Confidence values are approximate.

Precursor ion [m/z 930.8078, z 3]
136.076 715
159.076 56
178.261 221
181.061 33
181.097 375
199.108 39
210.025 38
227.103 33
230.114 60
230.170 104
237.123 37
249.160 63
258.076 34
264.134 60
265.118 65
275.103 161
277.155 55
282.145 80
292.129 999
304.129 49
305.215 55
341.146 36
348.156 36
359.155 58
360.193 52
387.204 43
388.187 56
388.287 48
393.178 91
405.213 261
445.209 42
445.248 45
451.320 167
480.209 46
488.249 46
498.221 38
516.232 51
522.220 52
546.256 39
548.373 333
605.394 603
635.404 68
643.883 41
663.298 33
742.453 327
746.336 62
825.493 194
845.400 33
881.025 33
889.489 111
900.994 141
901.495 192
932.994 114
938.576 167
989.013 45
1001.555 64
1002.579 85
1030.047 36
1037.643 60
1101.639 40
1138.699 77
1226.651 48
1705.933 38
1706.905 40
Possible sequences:
- YQLYTGAEPTTSEFTVLM(+15.99)HGPK(+304.21) | highly likely, 90%
PTMs: oxidation on M18 and a TMTpro tag on K22
Precursor error: +3.9 ppm
Explained intensity: 80%
Backbone bonds with an ion: 10 of 21
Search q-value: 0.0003
Taxon: Mus musculus
Measured neutral mass: 2789.402 Da
Order not shown by the fragments: Y1-Q2, Y4-E8, P9-T15
Peaks accounted for: y1 = 451.32 | y2 = 548.37 | y3 = 605.39 | y4 = 742.45 | y5 = 889.49 | y5²⁺ = 445.25 | y6 = 1002.58 | y7 = 1101.64 | y14²⁺ = 932.99 | b2 = 292.13 | b3 = 405.21 | y5-CH4SO = 825.49 | y6-CH4SO = 938.58 | y7-CH4SO = 1037.64 | y14-CH4SO²⁺ = 900.99 | b2-NH3 = 275.10 | b3-H2O = 387.20 | b3-NH3 = 388.19 | a2 = 264.13 | int TG = 159.08 | int PT-H2O = 181.10 | int PT = 199.11 | int EP = 227.10 | int TGA = 230.11 | int YT-CO = 237.12 | int LY-CO = 249.16 | int YT = 265.12 | int LY = 277.16 | int TGAE = 359.16 | int VLM(+15.99) = 360.19 | int YTGA = 393.18 | int PTTSE = 516.23 | int PTTSEF = 663.30 | Y immonium = 136.08 | intact tag = 305.22 | y14-CH4SO²⁺ 13C = 901.50

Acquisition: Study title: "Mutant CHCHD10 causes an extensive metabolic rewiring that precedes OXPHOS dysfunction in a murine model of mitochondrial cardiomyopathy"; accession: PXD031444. Sample from Mus musculus. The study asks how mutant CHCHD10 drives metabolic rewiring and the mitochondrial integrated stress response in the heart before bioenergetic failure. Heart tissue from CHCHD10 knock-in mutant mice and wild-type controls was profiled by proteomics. Experimental condition: material: heart. Digestion protease: trypsin. Instrument: Orbitrap Fusion Lumos (fragmentation by HCD).